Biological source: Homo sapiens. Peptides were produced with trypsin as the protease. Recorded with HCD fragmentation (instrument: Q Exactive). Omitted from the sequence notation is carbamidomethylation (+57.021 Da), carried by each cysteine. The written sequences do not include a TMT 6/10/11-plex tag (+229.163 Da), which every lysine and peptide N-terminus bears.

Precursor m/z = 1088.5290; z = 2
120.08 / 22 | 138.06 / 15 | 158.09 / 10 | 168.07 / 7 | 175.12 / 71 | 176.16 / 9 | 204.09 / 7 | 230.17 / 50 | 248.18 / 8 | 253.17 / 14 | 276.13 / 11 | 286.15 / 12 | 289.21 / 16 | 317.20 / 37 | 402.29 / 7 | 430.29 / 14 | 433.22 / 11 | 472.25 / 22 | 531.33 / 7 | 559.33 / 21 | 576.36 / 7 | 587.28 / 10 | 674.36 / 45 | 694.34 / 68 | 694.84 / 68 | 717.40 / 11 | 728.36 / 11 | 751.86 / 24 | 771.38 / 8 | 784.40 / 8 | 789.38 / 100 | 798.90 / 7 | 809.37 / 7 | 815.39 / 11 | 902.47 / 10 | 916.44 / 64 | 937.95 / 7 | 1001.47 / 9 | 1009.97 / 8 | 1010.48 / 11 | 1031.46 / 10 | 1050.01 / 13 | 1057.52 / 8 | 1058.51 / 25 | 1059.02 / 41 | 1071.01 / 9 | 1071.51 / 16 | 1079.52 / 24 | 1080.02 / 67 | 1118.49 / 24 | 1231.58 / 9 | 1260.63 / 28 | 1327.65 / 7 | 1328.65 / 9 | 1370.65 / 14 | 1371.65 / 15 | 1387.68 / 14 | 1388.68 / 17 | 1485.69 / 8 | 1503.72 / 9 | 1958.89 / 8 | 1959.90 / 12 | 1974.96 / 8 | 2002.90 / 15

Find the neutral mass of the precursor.
Multiplying (m/z − 1.00728) by 2 gives a neutral mass of 2175.043 Da.

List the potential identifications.
SLEDDIRSDTSFMFQR
Conf.: 99%

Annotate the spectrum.
Imm-F at 120.08 | y1-NH3+ at 158.09 | y1+ at 175.12 | tag ion at 230.17 | internal-FQ at 276.13 | y2-NH3+ at 286.15 | a1+ at 289.21 | b1+ at 317.20 | a2+ at 402.29 | b2+ at 430.29 | y3-NH3+ at 433.22 | internal-DIRS at 472.25 | a3+ at 531.33 | b3+ at 559.33 | b4+ at 674.36 | y11++ at 694.34 | y11++ isotope at 694.84 | y5+ at 728.36 | y12++ at 751.86 | b5-H2O+ at 771.38 | b5+ at 789.38 | y13++ at 809.37 | y6+ at 815.39 | b6+ at 902.47 | y7+ at 916.44 | b15++ at 1001.47 | y8+ at 1031.46 | precursor-H2O++ at 1079.52 | precursor-NH3++ at 1080.02 | y9+ at 1118.49 | b9+ at 1260.63 | y11-NH3+ at 1370.65 | y11-NH3+ isotope at 1371.65 | y11+ at 1387.68 | y11+ isotope at 1388.68 | y12-NH3+ at 1485.69

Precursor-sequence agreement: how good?
The theoretical m/z is 1088.5307, which gives an error of -1.6 ppm.